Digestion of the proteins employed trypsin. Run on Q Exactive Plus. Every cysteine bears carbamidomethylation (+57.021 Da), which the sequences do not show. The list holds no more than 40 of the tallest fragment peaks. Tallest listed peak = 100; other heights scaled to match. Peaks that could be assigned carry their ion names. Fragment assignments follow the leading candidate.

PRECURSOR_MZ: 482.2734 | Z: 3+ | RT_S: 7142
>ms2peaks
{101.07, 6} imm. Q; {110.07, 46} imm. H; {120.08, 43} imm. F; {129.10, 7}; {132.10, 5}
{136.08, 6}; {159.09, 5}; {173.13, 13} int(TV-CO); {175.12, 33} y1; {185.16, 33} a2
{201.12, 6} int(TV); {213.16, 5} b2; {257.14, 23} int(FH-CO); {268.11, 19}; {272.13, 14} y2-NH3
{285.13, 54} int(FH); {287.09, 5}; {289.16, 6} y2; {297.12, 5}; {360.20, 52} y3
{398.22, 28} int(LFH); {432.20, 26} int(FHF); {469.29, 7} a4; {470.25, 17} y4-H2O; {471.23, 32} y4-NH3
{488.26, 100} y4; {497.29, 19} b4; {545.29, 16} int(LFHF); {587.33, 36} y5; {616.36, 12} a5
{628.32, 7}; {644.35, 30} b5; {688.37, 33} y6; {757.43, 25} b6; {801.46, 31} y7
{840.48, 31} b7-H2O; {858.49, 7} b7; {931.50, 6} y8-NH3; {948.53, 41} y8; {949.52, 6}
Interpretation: VLFHFLTVQANR
How sure: very high
Lower-ranked matches: none found
Modified residues: none | Formula: C68H105N19O16 | Calculated mass: 1443.7987 Da | Precursor mass error: -0.2 ppm | Specificity: one end was not made by the enzyme | Residues the ladder does not order: V1-L2, F3-H4